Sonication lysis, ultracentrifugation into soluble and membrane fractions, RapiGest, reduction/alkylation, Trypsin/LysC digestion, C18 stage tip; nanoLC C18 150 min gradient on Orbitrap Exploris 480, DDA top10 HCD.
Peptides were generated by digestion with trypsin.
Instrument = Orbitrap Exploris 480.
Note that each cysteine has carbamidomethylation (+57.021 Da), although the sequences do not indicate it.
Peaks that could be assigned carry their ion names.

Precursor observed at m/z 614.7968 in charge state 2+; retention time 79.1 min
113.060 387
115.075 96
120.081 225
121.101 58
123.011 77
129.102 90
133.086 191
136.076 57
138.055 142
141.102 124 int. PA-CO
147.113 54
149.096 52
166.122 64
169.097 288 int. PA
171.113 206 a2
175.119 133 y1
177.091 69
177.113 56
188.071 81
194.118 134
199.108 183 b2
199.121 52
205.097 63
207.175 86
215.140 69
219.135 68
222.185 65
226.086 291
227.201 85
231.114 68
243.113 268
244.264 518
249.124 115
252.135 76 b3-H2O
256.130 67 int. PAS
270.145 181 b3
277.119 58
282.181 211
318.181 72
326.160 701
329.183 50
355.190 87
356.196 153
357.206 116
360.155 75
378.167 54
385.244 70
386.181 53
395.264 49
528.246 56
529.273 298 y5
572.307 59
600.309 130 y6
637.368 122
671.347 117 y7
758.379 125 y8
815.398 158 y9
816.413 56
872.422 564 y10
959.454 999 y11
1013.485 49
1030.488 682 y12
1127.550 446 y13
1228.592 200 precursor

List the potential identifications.
TPASGGSAAPAADR, confident, 99%

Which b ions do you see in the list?
b2 and b3.

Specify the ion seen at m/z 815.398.
m/z 815.398 is labelled y9, which refers to the last 9 residues (GSAAPAADR), charge 1+.